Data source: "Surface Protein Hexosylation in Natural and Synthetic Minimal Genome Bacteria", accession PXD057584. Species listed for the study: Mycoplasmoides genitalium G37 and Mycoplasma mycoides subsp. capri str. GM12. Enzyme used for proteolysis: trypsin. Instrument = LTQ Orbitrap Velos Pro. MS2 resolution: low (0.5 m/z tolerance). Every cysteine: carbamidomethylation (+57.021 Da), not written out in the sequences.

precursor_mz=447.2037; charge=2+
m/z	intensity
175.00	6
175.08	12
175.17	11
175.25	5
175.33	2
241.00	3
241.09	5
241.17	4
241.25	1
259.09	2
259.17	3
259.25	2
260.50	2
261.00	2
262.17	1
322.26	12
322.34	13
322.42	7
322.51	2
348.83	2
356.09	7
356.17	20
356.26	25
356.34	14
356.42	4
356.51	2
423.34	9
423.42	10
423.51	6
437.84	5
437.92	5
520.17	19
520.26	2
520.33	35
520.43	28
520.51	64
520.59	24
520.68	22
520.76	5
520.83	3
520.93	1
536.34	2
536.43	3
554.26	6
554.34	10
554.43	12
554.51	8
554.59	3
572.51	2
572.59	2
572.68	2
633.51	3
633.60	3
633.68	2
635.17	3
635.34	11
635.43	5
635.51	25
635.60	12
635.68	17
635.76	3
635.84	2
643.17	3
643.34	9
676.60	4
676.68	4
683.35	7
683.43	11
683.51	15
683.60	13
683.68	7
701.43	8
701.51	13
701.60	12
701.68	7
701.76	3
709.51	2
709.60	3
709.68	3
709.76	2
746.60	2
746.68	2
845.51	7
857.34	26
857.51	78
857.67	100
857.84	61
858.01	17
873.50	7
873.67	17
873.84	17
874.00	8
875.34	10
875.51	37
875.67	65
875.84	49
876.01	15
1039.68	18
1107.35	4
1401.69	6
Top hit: EEDPTFR (0.70)
What each peak is: [(175.08, "y(1)"), (241.17, "b(2)-H2O"), (259.17, "b(2)"), (261.00, "y(4)++"), (322.34, "y(2)"), (356.26, "b(3)-H2O"), (423.42, "y(3)"), (520.51, "y(4)"), (554.43, "b(5)-H2O"), (572.59, "b(5)"), (635.51, "y(5)"), (701.51, "b(6)-H2O")]